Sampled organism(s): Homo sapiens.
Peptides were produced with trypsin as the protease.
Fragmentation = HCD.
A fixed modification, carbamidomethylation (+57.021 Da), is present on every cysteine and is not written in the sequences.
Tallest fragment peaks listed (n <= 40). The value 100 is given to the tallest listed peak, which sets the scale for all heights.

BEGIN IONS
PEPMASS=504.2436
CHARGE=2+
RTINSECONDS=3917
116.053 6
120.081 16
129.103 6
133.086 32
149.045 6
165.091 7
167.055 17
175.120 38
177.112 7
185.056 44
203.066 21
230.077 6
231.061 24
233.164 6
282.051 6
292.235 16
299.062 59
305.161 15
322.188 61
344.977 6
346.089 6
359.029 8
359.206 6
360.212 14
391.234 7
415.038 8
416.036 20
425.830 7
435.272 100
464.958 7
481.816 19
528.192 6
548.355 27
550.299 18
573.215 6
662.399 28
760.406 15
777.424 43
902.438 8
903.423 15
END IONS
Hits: {"DDDNILFR": 0.99}
Theoretical neutral mass: 1006.4720 Da; Mass error: +0.7 ppm; Source protein: Interleukin-6 receptor subunit alpha (IL6R, P08887); Location: 339-346; Species: Homo sapiens; Observed mass: 1006.473 Da; Order taken from the database: none
Annotation:
435.272  y3
322.188  y2
777.424  y6
175.120  y1
662.399  y5
548.355  y4
231.061  b2
203.066  a2
120.081  immonium F
760.406  y6-NH3
305.161  y2-NH3
346.089  b3
573.215  b5
230.077  int DN